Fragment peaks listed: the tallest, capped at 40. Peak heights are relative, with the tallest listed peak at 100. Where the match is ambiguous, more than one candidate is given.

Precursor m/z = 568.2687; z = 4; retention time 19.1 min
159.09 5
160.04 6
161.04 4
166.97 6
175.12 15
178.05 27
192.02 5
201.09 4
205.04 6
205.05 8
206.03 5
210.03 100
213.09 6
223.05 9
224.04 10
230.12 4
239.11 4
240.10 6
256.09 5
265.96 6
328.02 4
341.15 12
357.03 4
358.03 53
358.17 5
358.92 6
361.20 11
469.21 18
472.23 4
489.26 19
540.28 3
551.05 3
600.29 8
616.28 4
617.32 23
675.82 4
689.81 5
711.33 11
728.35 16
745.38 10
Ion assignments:
  175.12 y1 +R
  361.20 y2 +W
  489.26 y3 +Q
  617.32 y4 +Q
  745.38 y5 +Q
  616.28 b11^2+
  689.81 b12^2+ +F
  472.23 y3-NH3
  600.29 y4-NH3
  728.35 y5-NH3
  675.82 y10-H2O^2+
  256.09 b3-H2O
  159.09 Imm-W
ID: GTDEKDKQEAEFFQQQWR
Est. probability: 90%
Modified residues: none
Chemical formula: C99H144N28O34
Theoretical neutral mass: 2269.0400 Da
Error: +2.5 ppm
Explained intensity: 28%
Neutral mass: 2269.046 Da

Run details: enzyme=trypsin. Spectra were acquired by HCD fragmentation; the instrument was Q Exactive HF.